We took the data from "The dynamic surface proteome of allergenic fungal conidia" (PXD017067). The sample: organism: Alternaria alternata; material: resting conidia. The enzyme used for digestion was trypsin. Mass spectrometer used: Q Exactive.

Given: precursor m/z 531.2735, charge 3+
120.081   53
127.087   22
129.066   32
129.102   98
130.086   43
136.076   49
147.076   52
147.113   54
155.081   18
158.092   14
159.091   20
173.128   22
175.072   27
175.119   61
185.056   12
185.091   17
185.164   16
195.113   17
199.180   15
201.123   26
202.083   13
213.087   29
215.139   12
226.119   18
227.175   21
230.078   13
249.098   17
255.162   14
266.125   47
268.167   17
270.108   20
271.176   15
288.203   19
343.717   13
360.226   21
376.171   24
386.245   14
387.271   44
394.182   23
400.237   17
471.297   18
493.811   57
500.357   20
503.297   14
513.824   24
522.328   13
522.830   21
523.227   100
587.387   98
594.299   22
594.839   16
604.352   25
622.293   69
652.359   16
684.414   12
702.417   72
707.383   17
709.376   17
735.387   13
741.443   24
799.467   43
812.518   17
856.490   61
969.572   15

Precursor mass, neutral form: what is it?
1590.799 Da = 3 × (m/z − 1.00728).

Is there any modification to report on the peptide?
No modifications to list.

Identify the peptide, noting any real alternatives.
SSNDSDIRIPFGGVK
Certainty: 0.99
Not ruled out: n/a

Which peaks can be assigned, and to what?
y1+ 147.113 | y4+ 360.226 | y6+ 604.352 | y9++ 493.811 | y11++ 594.839 | y12++ 652.359 | y13++ 709.376 | b2+ 175.072 | y1-H2O+ 129.102 | y1-NH3+ 130.086 | a2+ 147.076 | imm F 120.081